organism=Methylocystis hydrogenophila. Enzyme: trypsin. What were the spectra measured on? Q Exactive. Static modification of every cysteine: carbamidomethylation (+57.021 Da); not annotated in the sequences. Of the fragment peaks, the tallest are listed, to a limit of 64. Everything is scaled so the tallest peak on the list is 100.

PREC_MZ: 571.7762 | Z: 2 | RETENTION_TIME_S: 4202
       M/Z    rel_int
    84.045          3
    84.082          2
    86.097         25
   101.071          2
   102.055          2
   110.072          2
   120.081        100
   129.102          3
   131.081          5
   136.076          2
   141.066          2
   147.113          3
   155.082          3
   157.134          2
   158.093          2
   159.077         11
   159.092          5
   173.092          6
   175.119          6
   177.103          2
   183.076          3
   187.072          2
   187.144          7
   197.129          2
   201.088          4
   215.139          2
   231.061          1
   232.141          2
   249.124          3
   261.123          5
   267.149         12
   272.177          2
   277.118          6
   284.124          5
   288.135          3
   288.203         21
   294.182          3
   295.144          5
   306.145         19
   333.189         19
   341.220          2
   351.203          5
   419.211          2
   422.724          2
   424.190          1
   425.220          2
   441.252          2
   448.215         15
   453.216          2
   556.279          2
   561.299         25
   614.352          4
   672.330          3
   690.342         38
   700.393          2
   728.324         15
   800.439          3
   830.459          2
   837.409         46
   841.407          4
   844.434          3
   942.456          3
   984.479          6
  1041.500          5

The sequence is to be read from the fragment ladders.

From precursor m/z 571.7762 and charge 2+, the neutral mass comes to 1141.538 Da.

Stepping through the y ions from the C-terminus, beginning from water plus a proton (19.018):
y1 175.119: +156.101 = R
y2 232.141: +57.022 = G
y3 333.189: +101.048 = T
y4 448.215: +115.026 = D
y5 561.299: +113.084 = L/I
y6 690.342: +129.043 = E
y7 837.409: +147.067 = F
y8 984.479: +147.070 = F
y9 1041.500: +57.021 = G
From: last y ion; to: whole peptide (MH+); difference: 101.05 = T

b ladder, starting at 1.007 for a proton, read from the N-terminus:
b2 159.077: +158.070 = a mass that would fit A + S, or G + T
b3 306.145: +147.068 = F
b4 453.216: +147.071 = F

The peptide matched here is TGFFEIDTGR; its mass is calculated as 1141.540 Da. Note that the steps do not separate L from I.

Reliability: 0.99
Assignments:
120.08: immonium F
837.41: y7
690.34: y6
86.10: immonium L/I
561.30: y5
333.19: y3
306.15: b3
448.22: y4
267.15: FF-CO internal
159.08: b2
984.48: y8
175.12: y1
277.12: FE internal
295.14: FF internal
1041.50: y9
131.08: a2
672.33: y6-H2O
84.05: immonium E-H2O
249.12: FE-CO internal
288.14: b3-H2O
102.06: immonium E
425.22: a4
419.21: y7^2
158.09: y1-NH3
232.14: y2
453.22: b4
141.07: b2-H2O
424.19: FFE internal
Likely interfering peptide: EATLGDDFFK [z=2] - y1 147.11, b2 201.09, y2 294.18, y3 441.25, y4 556.28, y6 728.32, y7 841.41, y8 942.46